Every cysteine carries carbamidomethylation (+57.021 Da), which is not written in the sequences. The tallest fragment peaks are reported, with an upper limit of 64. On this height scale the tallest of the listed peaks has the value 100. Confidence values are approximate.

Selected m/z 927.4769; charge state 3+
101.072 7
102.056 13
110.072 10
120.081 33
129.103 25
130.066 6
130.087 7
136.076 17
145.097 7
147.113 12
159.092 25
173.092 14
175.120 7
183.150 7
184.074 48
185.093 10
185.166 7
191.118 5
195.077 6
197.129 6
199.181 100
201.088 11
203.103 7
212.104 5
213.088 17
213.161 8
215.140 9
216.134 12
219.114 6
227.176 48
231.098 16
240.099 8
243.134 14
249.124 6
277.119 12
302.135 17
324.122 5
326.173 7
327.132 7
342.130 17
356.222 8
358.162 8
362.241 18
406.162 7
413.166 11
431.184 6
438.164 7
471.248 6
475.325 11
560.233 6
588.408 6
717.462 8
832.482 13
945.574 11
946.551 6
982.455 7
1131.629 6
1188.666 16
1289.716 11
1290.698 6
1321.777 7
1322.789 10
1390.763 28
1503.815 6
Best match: LLETEAFEENTITTGWLDELISKK
How sure: 99%
Modifications: none | Monoisotopic mass: 2779.4168 Da | Error: -2.8 ppm | Share of listed intensity explained: 69% | Bonds covered: 12 of 23 | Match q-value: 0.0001 | Protein's organism: Neurospora crassa | Precursor neutral mass: 2779.409 Da | Order not fixed by the main ion series: T4-I12, G15-W16, S22-K23
Fragment ions:
101.072 7 unknown
102.056 13 immonium E
110.072 10 unknown
120.081 33 immonium F
129.103 25 y1-H2O
130.066 6 unknown
130.087 7 y1-NH3
136.076 17 unknown
145.097 7 unknown
147.113 12 y1
159.092 25 immonium W
173.092 14 int EA-CO
175.120 7 unknown
183.150 7 unknown
184.074 48 unknown
185.093 10 int TT-H2O
185.166 7 unknown
191.118 5 int AF-CO
195.077 6 unknown
197.129 6 int TI-H2O
199.181 100 a2
201.088 11 int EA
203.103 7 int TT
212.104 5 unknown
213.088 17 int ET-H2O
213.161 8 unknown
215.140 9 int TI
216.134 12 int SK
219.114 6 int AF
227.176 48 b2
231.098 16 int ET
240.099 8 unknown
243.134 14 int LE
249.124 6 int FE-CO
277.119 12 int FE
302.135 17 int TEA
324.122 5 unknown
326.173 7 unknown
327.132 7 unknown
342.130 17 unknown
356.222 8 b3
358.162 8 int LDE
362.241 18 y3
406.162 7 int FEE
413.166 11 unknown
431.184 6 unknown
438.164 7 unknown
471.248 6 int LDEL
475.325 11 y4
560.233 6 unknown
588.408 6 y5
717.462 8 y6
832.482 13 y7
945.574 11 y8
946.551 6 unknown
982.455 7 unknown
1131.629 6 unknown
1188.666 16 y10
1289.716 11 y11
1290.698 6 unknown
1321.777 7 unknown
1322.789 10 unknown
1390.763 28 y12
1503.815 6 unknown

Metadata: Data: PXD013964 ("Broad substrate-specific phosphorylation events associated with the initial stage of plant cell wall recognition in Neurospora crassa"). Organism: Neurospora crassa. Sample conditions: strain: FGSC 2489; genotype: wild type; medium: Vogel's salts, pre-grown on 2% sucrose; treatment: D-xylose; dose: 2 mM; time: 2 minute. Peptides were produced with trypsin as the protease. The experiment used Q Exactive as its mass spectrometer.